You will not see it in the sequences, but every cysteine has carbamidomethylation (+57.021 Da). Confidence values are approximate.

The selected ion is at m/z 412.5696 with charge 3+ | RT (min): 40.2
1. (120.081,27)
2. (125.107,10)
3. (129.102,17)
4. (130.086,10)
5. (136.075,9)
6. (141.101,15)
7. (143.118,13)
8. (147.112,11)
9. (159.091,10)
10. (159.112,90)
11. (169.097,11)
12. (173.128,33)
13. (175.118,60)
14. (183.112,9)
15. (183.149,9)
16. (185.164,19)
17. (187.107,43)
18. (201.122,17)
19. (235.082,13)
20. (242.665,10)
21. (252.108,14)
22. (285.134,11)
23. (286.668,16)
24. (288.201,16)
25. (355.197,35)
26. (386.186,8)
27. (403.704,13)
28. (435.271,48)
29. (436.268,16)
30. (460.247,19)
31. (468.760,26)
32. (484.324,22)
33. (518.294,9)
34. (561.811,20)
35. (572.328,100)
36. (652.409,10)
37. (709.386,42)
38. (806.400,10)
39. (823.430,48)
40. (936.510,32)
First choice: LSVLNHHFIR 99%
Mods: none
Chemical formula: C57H90N18O13
Monoisotopic mass: 1234.6935 Da
Precursor mass error: -5.3 ppm
Intensity explained: 79%
Source protein: GPI inositol-deacylase (Pgap1, Q3UUQ7)
Residues: 318-327
Annotated peaks:
m/z 175.118: y(1)+
m/z 288.201: y(2)+
m/z 435.271: y(3)+
m/z 572.328: y(4)+
m/z 286.668: y(4)++
m/z 709.386: y(5)+
m/z 355.197: y(5)++
m/z 823.430: y(6)+
m/z 936.510: y(7)+
m/z 468.760: y(7)++
m/z 518.294: y(8)++
m/z 561.811: y(9)++
m/z 201.122: b(2)+
m/z 806.400: y(6)-NH3+
m/z 403.704: y(6)-NH3++
m/z 460.247: y(7)-NH3++
m/z 183.112: b(2)-H2O+
m/z 173.128: a(2)+
m/z 159.112: internal-SV-CO
m/z 169.097: internal-SV-H2O
m/z 187.107: internal-SV
m/z 252.108: internal-NH
m/z 285.134: internal-HF
m/z 120.081: imm. F

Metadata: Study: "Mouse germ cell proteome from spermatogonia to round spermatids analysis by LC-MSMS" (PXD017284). Sample source (organism): Mus musculus. The digestion used trypsin. Fragmentation was carried out by HCD, with Q Exactive HF as the instrument.